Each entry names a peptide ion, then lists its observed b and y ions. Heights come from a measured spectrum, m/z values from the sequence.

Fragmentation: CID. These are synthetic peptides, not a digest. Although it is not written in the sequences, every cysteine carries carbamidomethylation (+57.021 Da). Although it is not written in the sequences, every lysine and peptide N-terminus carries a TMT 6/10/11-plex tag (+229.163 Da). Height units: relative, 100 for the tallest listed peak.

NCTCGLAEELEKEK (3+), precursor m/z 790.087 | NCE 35
344.213 16 b1+
376.276 56 y1+
431.792 62 y3++
496.313 11 y4++
504.244 28 b2+
505.318 33 y2+
552.855 81 y5++
605.291 15 b3+
617.376 60 y6++
681.898 20 y7++
717.416 21 y8++
765.322 17 b4+
773.958 13 y9++
802.469 14 y10++
822.344 27 b5+
862.576 33 y3+
882.484 34 y11++
932.471 74 b12++
935.428 42 b6+
991.619 27 y4+
996.992 100 b13++
1006.465 36 b7+
1013.023 43 y13++
1104.703 23 y5+
1135.507 29 b8+
1233.745 13 y6+
1264.550 32 b9+
1362.788 8 y7+
1377.634 8 b10+
1433.825 6 y8+
1506.677 25 b11+
1603.931 2 y10+

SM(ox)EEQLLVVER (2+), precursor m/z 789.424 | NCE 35
304.162 10 y2+
317.202 35 b1+
403.230 40 y3+
464.238 15 b2+
502.298 35 y4+
593.280 55 b3+
615.382 20 y5+
631.326 5 y10++
722.323 80 b4+
728.466 70 y6+
850.381 30 b5+
856.525 95 y7+
963.465 35 b6+
985.568 75 y8+
1076.550 55 b7+
1114.610 25 y9+
1175.618 60 b8+
1261.646 25 y10+
1274.686 30 b9+
1403.729 100 b10+

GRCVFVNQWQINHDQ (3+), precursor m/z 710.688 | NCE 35
262.103 2 y2+
399.162 9 y3+
425.234 4 b5++
474.768 7 b6++
513.205 9 y4+
531.789 11 b7++
591.768 2 y9++
595.819 22 b8++
603.323 7 b3+
626.289 9 y5+
688.858 53 b9++
702.392 7 b4+
752.888 100 b10++
754.348 18 y6+
809.430 60 b11++
849.460 2 b5+
866.451 96 b12++
934.981 9 b13++
940.427 7 y7+
948.529 4 b6+
992.494 7 b14++
1062.572 2 b7+
1190.630 4 b8+

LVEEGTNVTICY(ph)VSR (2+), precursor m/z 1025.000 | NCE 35
343.254 45 b1+
361.219 4 y3+
442.323 46 b2+
489.709 4 y7++
539.244 2 y8++
571.365 78 b3+
596.265 3 y9++
604.249 13 y4+
646.789 1 y10++
675.300 3 y11++
700.408 85 b4+
739.821 3 y12++
757.429 22 b5+
764.280 48 y5+
804.342 2 y13++
853.876 4 y14++
858.477 26 b6+
877.364 35 y6+
972.520 72 b7+
978.411 100 y7+
1071.588 73 b8+
1077.480 33 y8+
1172.636 35 b9+
1191.523 32 y9+
1285.720 27 b10+
1292.570 20 y10+
1349.592 71 y11+
1445.751 12 b11+
1478.635 14 y12+
1607.677 11 y13+
1688.780 13 b12+
1706.745 32 y14+
1787.849 7 b13+
1874.881 10 b14+

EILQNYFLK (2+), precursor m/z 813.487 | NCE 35
359.213 77 b1+
376.276 74 y1+
457.271 1 y5++
472.297 97 b2+
489.360 39 y2+
577.842 2 y7++
585.381 72 b3+
636.428 74 y3+
713.440 100 b4+
827.482 44 b5+
913.534 88 y5+
990.546 56 b6+
1041.593 65 y6+
1137.614 53 b7+
1154.677 86 y7+
1250.698 53 b8+
1267.761 48 y8+

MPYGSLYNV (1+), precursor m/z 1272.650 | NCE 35
361.211 4 b1+
458.263 2 b2+
621.327 11 b3+
652.330 2 y6+
678.348 10 b4+
765.380 28 b5+
815.393 2 y7+
878.464 48 b6+
912.446 100 y8+
1041.528 64 b7+
1155.571 79 b8+

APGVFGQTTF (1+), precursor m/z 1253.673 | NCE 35
455.282 3 b3+
553.262 1 y5+
554.350 12 b4+
700.330 3 y6+
701.418 14 b5+
758.440 6 b6+
886.498 22 b7+
953.473 100 y9+
987.546 18 b8+
1088.594 21 b9+

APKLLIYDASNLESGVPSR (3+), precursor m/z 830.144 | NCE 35
301.207 6 b1+
359.204 14 y3+
378.263 3 b3++
434.805 15 b4++
458.272 2 y4+
491.347 39 b5++
515.294 5 y5+
547.889 25 b6++
602.326 21 y6+
629.420 12 b7++
686.934 100 b8++
722.452 22 b9++
731.368 13 y7+
755.518 1 b3+
765.968 15 b10++
822.990 9 b11++
844.452 8 y8+
868.602 1 b4+
879.532 18 b12++
944.053 11 b13++
958.495 8 y9+
981.686 2 b5+
987.569 7 b14++
1016.080 7 b15++
1045.527 12 y10+
1046.086 6 y17++
1065.614 37 b16++
1094.770 31 b6+
1116.564 31 y11+
1157.657 3 b18++
1231.591 11 y12+
1257.833 1 b7+
1372.860 1 b8+
1394.655 12 y13+
1507.739 6 y14+
1620.823 1 y15+

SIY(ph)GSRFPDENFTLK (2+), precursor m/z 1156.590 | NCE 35
376.276 31 y1+
430.286 5 b2+
489.360 17 y2+
560.773 3 b7++
590.407 9 y3+
609.299 1 b8++
666.813 2 b9++
670.358 2 y9++
673.316 3 b3+
730.337 5 b4+
737.476 8 y4+
748.409 4 y10++
788.356 5 b11++
791.925 3 y11++
817.369 2 b5+
820.436 1 y12++
851.519 29 y5+
861.890 4 b12++
912.414 7 b13++
941.951 2 y13++
968.956 5 b14++
973.471 13 b6+
980.561 100 y6+
998.493 18 y14++
1095.588 12 y7+
1120.539 40 b7+
1192.641 28 y8+
1217.592 5 b8+
1332.619 97 b9+
1339.710 16 y9+
1461.661 13 b10+
1495.811 5 y10+
1575.704 8 b11+
1582.843 5 y11+
1639.864 3 y12+
1722.773 5 b12+
1823.820 2 b13+
1936.904 6 b14+

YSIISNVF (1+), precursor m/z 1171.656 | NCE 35
393.234 5 b1+
480.266 13 b2+
593.350 24 b3+
706.434 34 b4+
793.466 18 b5+
907.509 54 b6+
1006.577 100 b7+

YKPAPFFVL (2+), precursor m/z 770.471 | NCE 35
393.234 2 b1+
459.794 4 b4++
581.855 14 b6++
622.360 3 y5+
655.389 100 b7++
704.923 41 b8++
750.491 8 b2+
790.450 3 y7+
918.581 11 b4+
1147.708 1 y8+
1162.703 2 b6+
1309.771 1 b7+

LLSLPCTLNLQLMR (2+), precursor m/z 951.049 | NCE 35
343.254 16 b1+
419.243 1 y3+
456.338 19 b2+
543.370 35 b3+
547.302 2 y4+
623.326 2 y10++
656.454 29 b4+
660.386 3 y5+
774.429 4 y6+
887.513 4 y7+
913.538 3 b6+
988.561 3 y8+
1014.586 3 b7+
1127.670 3 b8+
1148.591 3 y9+
1241.713 3 b9+
1245.644 100 y10+
1354.797 3 b10+
1358.728 12 y11+
1445.760 21 y12+
1482.855 2 b11+
1558.844 15 y13+
1595.939 1 b12+
1726.980 2 b13+

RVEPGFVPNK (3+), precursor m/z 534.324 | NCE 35
193.639 1 b1++
294.189 29 y3++
307.695 14 b3++
343.724 4 y4++
376.276 8 y1+
384.732 2 b5++
458.266 22 b6++
490.319 12 y2+
494.295 26 y7++
507.800 100 b7++
556.327 3 b8++
587.371 65 y3+
613.348 2 b9++
614.382 3 b3+
686.440 3 y4+
915.525 9 b6+
987.582 5 y7+
1014.593 11 b7+

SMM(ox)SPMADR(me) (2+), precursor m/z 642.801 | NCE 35
189.135 31 y1+
302.150 7 y5++
304.162 3 y2+
317.202 13 b1+
345.666 3 y6++
375.199 4 y3+
419.183 1 y7++
448.243 14 b2+
506.239 2 y4+
595.278 16 b3+
603.292 34 y5+
682.310 16 b4+
690.324 16 y6+
837.359 9 y7+
910.403 10 b6+
968.400 11 y8+
981.440 13 b7+
1096.467 100 b8+